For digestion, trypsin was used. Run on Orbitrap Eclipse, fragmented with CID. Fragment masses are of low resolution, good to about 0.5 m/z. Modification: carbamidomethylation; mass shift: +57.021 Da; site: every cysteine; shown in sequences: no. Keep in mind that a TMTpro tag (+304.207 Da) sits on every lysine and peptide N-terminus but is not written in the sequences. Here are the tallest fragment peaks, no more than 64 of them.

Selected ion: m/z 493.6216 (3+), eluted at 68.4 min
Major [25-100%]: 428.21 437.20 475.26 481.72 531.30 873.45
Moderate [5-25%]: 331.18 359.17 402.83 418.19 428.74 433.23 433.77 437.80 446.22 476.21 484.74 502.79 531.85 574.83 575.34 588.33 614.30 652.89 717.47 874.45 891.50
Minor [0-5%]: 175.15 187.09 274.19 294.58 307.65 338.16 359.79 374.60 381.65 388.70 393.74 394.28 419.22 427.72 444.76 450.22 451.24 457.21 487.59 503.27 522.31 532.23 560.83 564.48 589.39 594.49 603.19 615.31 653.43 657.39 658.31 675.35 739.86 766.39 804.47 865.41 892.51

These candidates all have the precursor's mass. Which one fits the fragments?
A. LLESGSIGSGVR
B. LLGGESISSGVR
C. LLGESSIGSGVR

C, which is LLGESSIGSGVR. Series b and y, matched ions: 12 for A, 8 for B and 15 for C.

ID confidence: 99%
Fragment assignments:
175.15  y1
274.19  y2
331.18  y3
359.17  b4++
381.65  y8++
402.83  b5++
418.19  y4
419.22  y4 M+1
437.20  b6-H2O++ or y9-H2O++
446.22  y9++ or b6++
457.21  y5-H2O
475.26  y5
476.21  y5 M+1
502.79  b7++
574.83  b9++
588.33  y6 or b3
652.89  b11++
658.31  y7-NH3
675.35  y7
717.47  b4
804.47  b5
873.45  b6-H2O or y9-H2O